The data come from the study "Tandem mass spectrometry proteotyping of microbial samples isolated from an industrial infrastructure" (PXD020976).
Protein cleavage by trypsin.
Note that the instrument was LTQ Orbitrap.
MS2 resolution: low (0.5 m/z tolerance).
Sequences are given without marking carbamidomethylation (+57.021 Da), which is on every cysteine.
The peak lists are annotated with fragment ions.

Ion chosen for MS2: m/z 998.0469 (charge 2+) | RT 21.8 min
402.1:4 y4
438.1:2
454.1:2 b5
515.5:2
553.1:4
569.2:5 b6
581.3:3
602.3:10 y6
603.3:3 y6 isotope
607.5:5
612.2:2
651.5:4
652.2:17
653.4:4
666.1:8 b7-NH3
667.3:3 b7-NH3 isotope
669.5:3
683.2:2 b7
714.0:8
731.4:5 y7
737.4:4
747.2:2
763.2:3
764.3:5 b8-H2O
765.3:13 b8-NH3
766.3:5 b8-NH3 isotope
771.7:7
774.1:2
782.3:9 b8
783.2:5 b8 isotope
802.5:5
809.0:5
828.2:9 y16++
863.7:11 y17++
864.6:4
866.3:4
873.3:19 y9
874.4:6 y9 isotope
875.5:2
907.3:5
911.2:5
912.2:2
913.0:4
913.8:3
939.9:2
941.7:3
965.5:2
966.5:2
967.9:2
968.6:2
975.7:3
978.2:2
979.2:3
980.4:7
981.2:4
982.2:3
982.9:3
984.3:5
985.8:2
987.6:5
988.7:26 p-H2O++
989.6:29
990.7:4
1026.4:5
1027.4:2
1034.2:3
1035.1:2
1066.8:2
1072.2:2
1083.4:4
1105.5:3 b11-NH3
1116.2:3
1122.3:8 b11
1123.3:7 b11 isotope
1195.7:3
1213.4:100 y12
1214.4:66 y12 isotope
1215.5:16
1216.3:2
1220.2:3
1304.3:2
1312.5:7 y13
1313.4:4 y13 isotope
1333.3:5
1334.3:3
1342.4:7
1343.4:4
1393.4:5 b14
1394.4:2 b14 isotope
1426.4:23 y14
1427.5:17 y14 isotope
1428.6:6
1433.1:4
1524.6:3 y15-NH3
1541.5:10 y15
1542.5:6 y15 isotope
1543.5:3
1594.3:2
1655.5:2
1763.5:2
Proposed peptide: IGVAIDNVPKDAAESLGLGR (0.99)
Chemical formula: C86H147N25O29 | Error: -0.2 ppm | Intensity explained: 60% | Backbone bonds with an ion: 10 of 19 | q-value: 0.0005 | Observed mass: 1994.079 Da | Residues whose order the peaks leave open: I1-V3, P9-D11, S15-L16, G17-R20